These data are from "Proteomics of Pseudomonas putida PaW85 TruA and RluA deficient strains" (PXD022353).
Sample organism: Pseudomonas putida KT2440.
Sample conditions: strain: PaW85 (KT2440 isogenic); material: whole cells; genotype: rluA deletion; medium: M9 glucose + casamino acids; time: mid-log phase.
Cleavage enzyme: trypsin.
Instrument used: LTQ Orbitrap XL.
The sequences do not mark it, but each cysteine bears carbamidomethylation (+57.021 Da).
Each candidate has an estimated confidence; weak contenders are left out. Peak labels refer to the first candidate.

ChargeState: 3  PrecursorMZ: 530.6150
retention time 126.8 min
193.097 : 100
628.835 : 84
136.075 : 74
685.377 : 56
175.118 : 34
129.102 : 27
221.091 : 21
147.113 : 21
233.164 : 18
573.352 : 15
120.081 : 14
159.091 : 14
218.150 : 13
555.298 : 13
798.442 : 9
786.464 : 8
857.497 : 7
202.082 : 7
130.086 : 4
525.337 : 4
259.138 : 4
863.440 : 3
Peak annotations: {"y_1 +K": 147.113, "y_2 +A": 218.150, "y_10++": 555.298, "y_11++ +F": 628.835, "y_12++ +I": 685.377, "b_2 +GY": 221.091, "y_1-H2O": 129.102, "y_1-NH3": 130.086, "a_2": 193.097, "imm. F": 120.081, "imm. Y": 136.075}
Assignment: GYIFLRGEYTTAAK (90%)
Mods: none | Calculated monoisotopic mass: 1588.8249 Da | Mass error: -1.1 ppm | Share of listed intensity explained: 78% | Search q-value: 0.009 | Neutral mass: 1588.823 Da